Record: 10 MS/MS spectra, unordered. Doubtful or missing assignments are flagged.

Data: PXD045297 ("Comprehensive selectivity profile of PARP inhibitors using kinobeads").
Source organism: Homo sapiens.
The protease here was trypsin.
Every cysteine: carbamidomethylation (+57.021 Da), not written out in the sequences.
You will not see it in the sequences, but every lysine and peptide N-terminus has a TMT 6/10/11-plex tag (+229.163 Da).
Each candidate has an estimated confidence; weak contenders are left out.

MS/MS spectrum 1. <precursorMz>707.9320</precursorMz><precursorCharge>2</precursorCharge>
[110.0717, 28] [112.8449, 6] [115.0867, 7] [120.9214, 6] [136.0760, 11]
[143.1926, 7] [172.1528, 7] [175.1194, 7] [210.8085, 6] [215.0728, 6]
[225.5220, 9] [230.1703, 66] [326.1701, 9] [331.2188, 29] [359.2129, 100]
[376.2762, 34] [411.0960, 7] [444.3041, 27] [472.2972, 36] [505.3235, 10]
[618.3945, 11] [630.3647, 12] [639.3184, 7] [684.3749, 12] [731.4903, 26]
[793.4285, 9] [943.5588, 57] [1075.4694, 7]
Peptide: EIPDLLEK
Estimated confidence: very high, 99%
Calculated monoisotopic mass: 1413.8485 Da
Observed mass: 1413.849 Da
Fragment ions: 230.17 is whole tag | 326.17 is int. IPD | 331.22 is a1 | 359.21 is b1 | 376.28 is y1 | 444.30 is a2 | 472.30 is b2 | 505.32 is y2 | 618.39 is y3 | 684.37 is b4 | 731.49 is y4 | 943.56 is y6

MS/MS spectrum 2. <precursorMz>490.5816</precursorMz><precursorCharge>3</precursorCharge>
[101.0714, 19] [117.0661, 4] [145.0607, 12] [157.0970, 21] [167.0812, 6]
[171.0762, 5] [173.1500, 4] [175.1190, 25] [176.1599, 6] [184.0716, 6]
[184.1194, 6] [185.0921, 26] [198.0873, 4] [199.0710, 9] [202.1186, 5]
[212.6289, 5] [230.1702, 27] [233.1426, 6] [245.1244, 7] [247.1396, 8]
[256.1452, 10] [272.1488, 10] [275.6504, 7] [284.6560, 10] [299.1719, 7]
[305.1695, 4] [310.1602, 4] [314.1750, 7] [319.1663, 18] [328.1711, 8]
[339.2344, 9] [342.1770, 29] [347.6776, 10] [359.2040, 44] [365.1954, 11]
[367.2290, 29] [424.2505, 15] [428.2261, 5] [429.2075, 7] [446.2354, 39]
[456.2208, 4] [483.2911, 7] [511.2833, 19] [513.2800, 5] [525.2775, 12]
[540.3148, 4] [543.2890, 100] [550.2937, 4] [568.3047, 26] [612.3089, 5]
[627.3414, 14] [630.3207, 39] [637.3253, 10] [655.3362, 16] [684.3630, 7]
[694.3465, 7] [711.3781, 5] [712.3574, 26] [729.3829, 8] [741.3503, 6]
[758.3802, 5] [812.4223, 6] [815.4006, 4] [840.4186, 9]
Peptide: HGSGSGQSPSPSR
Estimated confidence: very high, 99%
Calculated monoisotopic mass: 1468.7222 Da
Observed mass: 1468.723 Da
Fragment ions: 101.07 is immonium Q | 117.07 is int. GS-CO | 145.06 is int. GS | 157.10 is int. SP-CO | 167.08 is int. SP-H2O | 175.12 is y1 | 184.12 is b1^2 | 185.09 is int. SP | 212.63 is b2^2 | 230.17 is whole tag | 245.12 is y2-NH3 | 247.14 is b3-H2O^2 | 256.15 is b3^2 | 272.15 is y5^2 | 275.65 is b4-H2O^2 | 284.66 is b4^2 | 319.17 is b5-H2O^2 | 328.17 is b5^2 | 339.23 is a1 | 342.18 is y3-NH3 | 347.68 is b6-H2O^2 | 359.20 is y3 | 367.23 is b1 | 424.25 is b2 | 428.23 is y4-H2O | 429.21 is y4-NH3 | 446.24 is y4 | 483.29 is a3 | 511.28 is b3 | 525.28 is y5-H2O | 543.29 is y5 | 550.29 is b4-H2O | 568.30 is b4 | 612.31 is y6-H2O | 627.34 is a5 | 630.32 is y6 | 637.33 is b5-H2O | 655.34 is b5 | 684.36 is a6 | 694.35 is b6-H2O | 712.36 is b6 | 741.35 is y7-NH3 | 758.38 is y7 | 812.42 is a7 | 815.40 is y8 | 840.42 is b7

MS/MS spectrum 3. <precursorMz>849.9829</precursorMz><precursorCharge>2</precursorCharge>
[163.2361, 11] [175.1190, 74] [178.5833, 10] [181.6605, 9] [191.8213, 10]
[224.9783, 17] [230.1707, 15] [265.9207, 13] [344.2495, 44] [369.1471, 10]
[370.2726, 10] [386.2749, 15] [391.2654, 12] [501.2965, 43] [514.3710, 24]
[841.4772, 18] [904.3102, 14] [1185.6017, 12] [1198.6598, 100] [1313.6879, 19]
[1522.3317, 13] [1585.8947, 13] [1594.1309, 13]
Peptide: RDPSEEIEILLR
Estimated confidence: high, 90%
Calculated monoisotopic mass: 1697.9515 Da
Observed mass: 1697.951 Da
Fragment ions: 175.12 is y1 | 230.17 is whole tag | 386.27 is b1 | 501.30 is b2 | 514.37 is y4 | 841.48 is prec-NH3^2 | 1185.60 is b8 | 1198.66 is y10 | 1313.69 is y11

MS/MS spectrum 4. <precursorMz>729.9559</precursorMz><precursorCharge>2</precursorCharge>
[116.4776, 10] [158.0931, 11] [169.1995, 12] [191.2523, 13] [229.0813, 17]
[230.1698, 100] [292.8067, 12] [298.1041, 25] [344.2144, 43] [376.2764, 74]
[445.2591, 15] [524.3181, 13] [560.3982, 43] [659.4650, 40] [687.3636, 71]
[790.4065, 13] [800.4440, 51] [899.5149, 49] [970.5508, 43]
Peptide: NTNQIVAIK
Estimated confidence: very high, 99%
Calculated monoisotopic mass: 1457.8972 Da
Observed mass: 1457.897 Da
Fragment ions: 230.17 is whole tag | 344.21 is b1 | 376.28 is y1 | 445.26 is b2 | 560.40 is y3 | 659.47 is y4 | 687.36 is b4 | 800.44 is b5 | 899.51 is b6 | 970.55 is b7

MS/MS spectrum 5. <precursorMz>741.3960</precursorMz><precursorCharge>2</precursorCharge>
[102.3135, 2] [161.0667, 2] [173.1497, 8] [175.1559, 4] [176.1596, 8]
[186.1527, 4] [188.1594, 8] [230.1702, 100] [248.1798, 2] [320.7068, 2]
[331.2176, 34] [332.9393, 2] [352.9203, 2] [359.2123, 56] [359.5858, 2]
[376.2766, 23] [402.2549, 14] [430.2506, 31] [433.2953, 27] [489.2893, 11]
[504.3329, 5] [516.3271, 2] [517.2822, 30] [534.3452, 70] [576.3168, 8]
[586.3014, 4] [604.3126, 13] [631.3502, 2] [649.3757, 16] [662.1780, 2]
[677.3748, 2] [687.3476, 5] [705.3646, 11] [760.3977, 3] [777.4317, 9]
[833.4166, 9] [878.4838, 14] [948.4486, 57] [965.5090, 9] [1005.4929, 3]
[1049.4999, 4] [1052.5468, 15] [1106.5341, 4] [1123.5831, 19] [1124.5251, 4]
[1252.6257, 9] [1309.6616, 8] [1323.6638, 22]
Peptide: EASSTQDTGK
Estimated confidence: very high, 99%
Calculated monoisotopic mass: 1480.7775 Da
Observed mass: 1480.777 Da
Fragment ions: 230.17 is whole tag | 331.22 is a1 | 359.21 is b1 | 376.28 is y1 | 402.25 is a2 | 430.25 is b2 | 433.30 is y2 | 489.29 is a3 | 516.33 is y3-H2O | 517.28 is b3 | 534.35 is y3 | 576.32 is a4 | 586.30 is b4-H2O | 604.31 is b4 | 649.38 is y4 | 687.35 is b5-H2O | 705.36 is b5 | 760.40 is y5-NH3 | 777.43 is y5 | 833.42 is b6 | 878.48 is y6 | 948.45 is b7 | 965.51 is y7 | 1049.50 is b8 | 1052.55 is y8 | 1106.53 is b9 | 1123.58 is y9

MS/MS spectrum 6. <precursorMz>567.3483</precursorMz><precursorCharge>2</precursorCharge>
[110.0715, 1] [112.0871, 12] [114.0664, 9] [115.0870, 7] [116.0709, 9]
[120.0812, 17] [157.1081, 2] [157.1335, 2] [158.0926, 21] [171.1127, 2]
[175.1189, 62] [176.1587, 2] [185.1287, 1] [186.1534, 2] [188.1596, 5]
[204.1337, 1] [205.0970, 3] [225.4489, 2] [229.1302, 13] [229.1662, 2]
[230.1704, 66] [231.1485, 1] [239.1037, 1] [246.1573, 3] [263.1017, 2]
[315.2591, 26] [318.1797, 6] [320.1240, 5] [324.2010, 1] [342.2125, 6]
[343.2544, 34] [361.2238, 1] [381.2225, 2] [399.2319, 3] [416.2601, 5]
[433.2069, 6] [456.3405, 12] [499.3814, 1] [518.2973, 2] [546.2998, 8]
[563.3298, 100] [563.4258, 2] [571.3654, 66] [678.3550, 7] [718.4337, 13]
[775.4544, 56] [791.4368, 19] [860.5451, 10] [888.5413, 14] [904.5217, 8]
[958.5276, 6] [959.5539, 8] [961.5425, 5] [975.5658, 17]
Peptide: ILDFGLAR
Estimated confidence: low, 40%
Other contenders: LIDFGLAR [low, 40%]; IIDFGLAR [very low, 15%]
Observed mass: 1132.682 Da
Fragment ions (best match): 112.09 is immonium R-NH3 | 120.08 is immonium F | 157.11 is y1-H2O | 157.13 is int. LA-CO | 158.09 is y1-NH3 | 171.11 is int. GL | 175.12 is y1 | 185.13 is int. LA | 205.10 is int. FG | 229.13 is y2-NH3 | 230.17 is whole tag | 246.16 is y2 | 263.10 is int. DF | 315.26 is a1 | 318.18 is int. FGL | 320.12 is int. DFG | 342.21 is y3-NH3 | 343.25 is b1 | 399.23 is y4-NH3 | 416.26 is y4 | 433.21 is int. LDFG | 456.34 is b2 | 546.30 is y5-NH3 | 563.33 is y5 | 571.37 is b3 | 678.36 is y6 | 718.43 is b4 | 775.45 is b5 | 791.44 is y7 | 860.55 is a6 | 888.54 is b6

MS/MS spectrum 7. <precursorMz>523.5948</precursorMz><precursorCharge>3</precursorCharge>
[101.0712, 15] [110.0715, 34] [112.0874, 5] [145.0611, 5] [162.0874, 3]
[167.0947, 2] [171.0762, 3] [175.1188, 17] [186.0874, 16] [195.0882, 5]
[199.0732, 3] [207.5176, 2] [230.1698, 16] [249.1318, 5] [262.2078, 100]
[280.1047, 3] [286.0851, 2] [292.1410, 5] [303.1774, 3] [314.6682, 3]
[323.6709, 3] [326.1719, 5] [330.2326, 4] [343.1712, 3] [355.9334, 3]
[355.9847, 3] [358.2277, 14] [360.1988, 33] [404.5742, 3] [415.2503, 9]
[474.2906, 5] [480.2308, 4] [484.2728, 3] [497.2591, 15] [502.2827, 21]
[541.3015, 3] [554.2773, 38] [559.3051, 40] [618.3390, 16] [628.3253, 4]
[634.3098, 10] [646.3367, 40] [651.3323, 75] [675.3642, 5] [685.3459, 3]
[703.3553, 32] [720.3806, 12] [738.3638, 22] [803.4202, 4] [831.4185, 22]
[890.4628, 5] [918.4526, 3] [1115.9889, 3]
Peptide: QGSGSGQSPGHGQR
Estimated confidence: very high, 99%
Calculated monoisotopic mass: 1567.7654 Da
Observed mass: 1567.763 Da
Fragment ions: 101.07 is immonium Q | 110.07 is immonium H | 112.09 is immonium R-NH3 | 145.06 is int. GS | 167.09 is int. GH-CO | 175.12 is y1 | 186.09 is int. GQ | 195.09 is int. GH | 230.17 is whole tag | 249.13 is y4^2 | 292.14 is int. PGH | 303.18 is y2 | 326.17 is y6^2 | 330.23 is a1 | 343.17 is y3-NH3 | 358.23 is b1 | 360.20 is y3 | 415.25 is b2 | 474.29 is a3 | 480.23 is y4-NH3 | 484.27 is b3-H2O | 497.26 is y4 | 502.28 is b3 | 541.30 is b4-H2O | 554.28 is y5 | 559.31 is b4 | 618.34 is a5 | 628.33 is b5-H2O | 634.31 is y6-NH3 | 646.34 is b5 | 651.33 is y6 | 675.36 is a6 | 685.35 is b6-H2O | 703.36 is b6 | 738.36 is y7 | 803.42 is a7 | 831.42 is b7 | 918.45 is b8

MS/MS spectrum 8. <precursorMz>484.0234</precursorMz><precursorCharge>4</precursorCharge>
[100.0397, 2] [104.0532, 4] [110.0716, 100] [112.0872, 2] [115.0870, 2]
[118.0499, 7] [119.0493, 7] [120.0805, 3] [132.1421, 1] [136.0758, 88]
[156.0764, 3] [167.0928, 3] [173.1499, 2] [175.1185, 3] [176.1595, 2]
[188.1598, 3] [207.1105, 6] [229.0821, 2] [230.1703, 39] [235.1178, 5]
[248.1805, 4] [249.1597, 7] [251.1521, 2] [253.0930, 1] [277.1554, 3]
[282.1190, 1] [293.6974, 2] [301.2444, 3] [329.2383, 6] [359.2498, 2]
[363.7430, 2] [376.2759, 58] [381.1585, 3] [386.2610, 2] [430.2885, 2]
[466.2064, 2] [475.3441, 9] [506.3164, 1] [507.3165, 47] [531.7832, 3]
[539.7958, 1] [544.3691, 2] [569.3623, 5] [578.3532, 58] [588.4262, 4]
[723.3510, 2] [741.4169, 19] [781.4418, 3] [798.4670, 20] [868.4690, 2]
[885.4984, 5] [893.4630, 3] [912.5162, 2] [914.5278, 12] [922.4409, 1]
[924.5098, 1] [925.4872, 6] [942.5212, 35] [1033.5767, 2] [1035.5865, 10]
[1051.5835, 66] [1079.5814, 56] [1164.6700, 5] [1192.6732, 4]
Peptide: VTRPDSGHLYAMK
Estimated confidence: very high, 99%
Calculated monoisotopic mass: 1932.0657 Da
Observed mass: 1932.064 Da
Fragment ions: 104.05 is immonium M | 110.07 is immonium H | 112.09 is immonium R-NH3 | 136.08 is immonium Y | 230.17 is whole tag | 249.16 is int. LY-CO | 251.15 is int. HL | 277.16 is int. LY | 282.12 is int. SGH | 293.70 is b3^2 | 301.24 is a1 | 329.24 is b1 | 359.25 is y1-NH3 | 376.28 is y1 | 430.29 is b2 | 507.32 is y2 | 531.78 is b8-NH3^2 | 569.36 is b3-NH3 | 578.35 is y3 | 741.42 is y4 | 781.44 is b5-NH3 | 798.47 is b5 | 868.47 is b6-NH3 | 885.50 is b6 | 914.53 is a7 | 924.51 is b7-H2O | 925.49 is b7-NH3 | 942.52 is b7 | 1051.58 is a8 | 1079.58 is b8 | 1164.67 is a9 | 1192.67 is b9

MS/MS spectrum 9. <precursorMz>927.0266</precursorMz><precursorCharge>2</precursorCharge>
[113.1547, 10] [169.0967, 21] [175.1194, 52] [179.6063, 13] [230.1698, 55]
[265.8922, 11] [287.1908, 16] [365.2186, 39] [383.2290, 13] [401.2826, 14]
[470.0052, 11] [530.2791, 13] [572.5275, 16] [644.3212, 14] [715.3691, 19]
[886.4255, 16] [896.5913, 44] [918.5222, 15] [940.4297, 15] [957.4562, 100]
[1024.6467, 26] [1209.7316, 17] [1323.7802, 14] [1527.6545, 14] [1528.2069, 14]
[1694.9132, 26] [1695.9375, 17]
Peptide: GNENANGAPAITLLIR
Estimated confidence: very high, 99%
Calculated monoisotopic mass: 1852.0370 Da
Observed mass: 1852.039 Da
Fragment ions: 169.10 is int. AP | 175.12 is y1 | 230.17 is whole tag | 287.19 is b1 | 383.23 is b2-H2O | 401.28 is y3 | 530.28 is b3 | 644.32 is b4 | 715.37 is b5 | 886.43 is b7 | 896.59 is y8 | 918.52 is prec-NH3^2 | 940.43 is b8-NH3 | 957.46 is b8 | 1024.65 is y10 | 1209.73 is y12 | 1323.78 is y13

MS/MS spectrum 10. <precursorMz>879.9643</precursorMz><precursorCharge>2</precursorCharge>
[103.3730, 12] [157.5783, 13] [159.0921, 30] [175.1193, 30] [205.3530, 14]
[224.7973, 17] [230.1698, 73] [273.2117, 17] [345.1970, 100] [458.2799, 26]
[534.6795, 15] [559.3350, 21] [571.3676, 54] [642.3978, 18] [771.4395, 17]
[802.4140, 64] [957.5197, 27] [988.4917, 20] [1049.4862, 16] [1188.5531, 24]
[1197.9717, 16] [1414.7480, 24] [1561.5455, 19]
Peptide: DILAEADNEWVVR
Estimated confidence: very high, 99%
Calculated monoisotopic mass: 1757.9151 Da
Observed mass: 1757.914 Da
Fragment ions: 159.09 is immonium W | 175.12 is y1 | 230.17 is whole tag | 345.20 is b1 | 458.28 is b2 | 559.34 is y4 | 571.37 is b3 | 642.40 is b4 | 771.44 is b5 | 802.41 is y6 | 957.52 is b7 | 988.49 is y8 | 1188.55 is y10 | 1414.75 is y12